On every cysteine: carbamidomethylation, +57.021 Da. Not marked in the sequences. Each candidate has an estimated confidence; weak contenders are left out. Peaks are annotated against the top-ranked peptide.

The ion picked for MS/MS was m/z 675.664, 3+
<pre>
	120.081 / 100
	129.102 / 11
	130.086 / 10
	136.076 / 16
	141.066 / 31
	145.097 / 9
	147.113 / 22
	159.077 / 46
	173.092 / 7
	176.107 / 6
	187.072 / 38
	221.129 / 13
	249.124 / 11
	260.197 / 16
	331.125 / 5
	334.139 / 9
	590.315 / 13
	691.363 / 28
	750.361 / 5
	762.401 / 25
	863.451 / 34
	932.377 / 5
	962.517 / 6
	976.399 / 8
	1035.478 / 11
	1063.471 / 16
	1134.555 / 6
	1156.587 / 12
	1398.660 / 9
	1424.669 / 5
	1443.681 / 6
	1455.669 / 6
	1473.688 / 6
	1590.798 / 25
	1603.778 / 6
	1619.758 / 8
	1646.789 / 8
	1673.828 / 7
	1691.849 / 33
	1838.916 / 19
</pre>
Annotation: -
Candidate: no confident match
Measured neutral mass: 2023.970 Da

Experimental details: Species of origin: Homo sapiens. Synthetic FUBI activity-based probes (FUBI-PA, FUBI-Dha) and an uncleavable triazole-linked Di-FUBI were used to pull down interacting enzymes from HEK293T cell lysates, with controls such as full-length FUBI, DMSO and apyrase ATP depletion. enzyme=trypsin. Spectra from Orbitrap Exploris 480. Multiply charged fragments may be listed at their singly charged m/z, since the data were charge-deconvoluted.